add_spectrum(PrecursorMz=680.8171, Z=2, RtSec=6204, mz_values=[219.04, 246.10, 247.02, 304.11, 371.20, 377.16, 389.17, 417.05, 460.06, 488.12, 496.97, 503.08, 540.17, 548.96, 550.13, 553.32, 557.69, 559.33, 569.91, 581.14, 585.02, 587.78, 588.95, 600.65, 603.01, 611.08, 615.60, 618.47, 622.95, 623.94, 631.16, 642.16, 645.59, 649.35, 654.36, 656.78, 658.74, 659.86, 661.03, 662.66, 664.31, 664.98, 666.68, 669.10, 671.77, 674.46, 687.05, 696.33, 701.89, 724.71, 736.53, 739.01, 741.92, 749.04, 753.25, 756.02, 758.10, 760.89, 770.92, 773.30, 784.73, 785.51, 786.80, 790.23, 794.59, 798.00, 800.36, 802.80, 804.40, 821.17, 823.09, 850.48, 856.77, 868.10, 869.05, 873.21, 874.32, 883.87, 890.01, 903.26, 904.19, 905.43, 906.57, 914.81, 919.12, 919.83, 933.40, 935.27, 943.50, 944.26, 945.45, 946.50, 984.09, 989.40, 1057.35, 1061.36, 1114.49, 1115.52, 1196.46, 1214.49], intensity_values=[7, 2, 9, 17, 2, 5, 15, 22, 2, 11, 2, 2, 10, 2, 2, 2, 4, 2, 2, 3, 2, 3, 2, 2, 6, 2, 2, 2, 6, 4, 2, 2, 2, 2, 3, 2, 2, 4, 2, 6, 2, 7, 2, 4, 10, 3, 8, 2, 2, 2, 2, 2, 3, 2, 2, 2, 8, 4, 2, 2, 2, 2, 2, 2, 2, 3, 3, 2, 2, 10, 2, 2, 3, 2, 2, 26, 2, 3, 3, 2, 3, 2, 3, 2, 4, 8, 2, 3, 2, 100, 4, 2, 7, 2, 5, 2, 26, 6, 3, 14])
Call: DMGIADAFYMVK
Assignment confidence: 99%
Molecular formula: C61H93N13O18S2 | Error: -0.5 ppm | Backbone bonds with an ion: 10 of 11 | Precursor neutral mass: 1359.620 Da
Fragment assignments:
944.26	y8+
873.21	y7+
1114.49	y10+
417.05	b4+
304.11	b3+
389.17	a4+
1214.49	b11+
488.12	b5+
671.77	precursor-H2O++
540.17	y4+
821.17	b8+
247.02	b2+
758.10	y6+
687.05	y5+
219.04	a2+
603.01	b6+
377.16	y3+
1057.35	y9+
945.45	y8+ M+1
557.69	y10++
1196.46	b11-H2O+
246.10	y2+
874.32	y7+ M+1
460.06	a5+

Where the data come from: Proteolysis was carried out with trypsin. Recorded with CID fragmentation (instrument: Orbitrap Fusion Lumos). The fragment scans are low resolution (about ±0.5 m/z).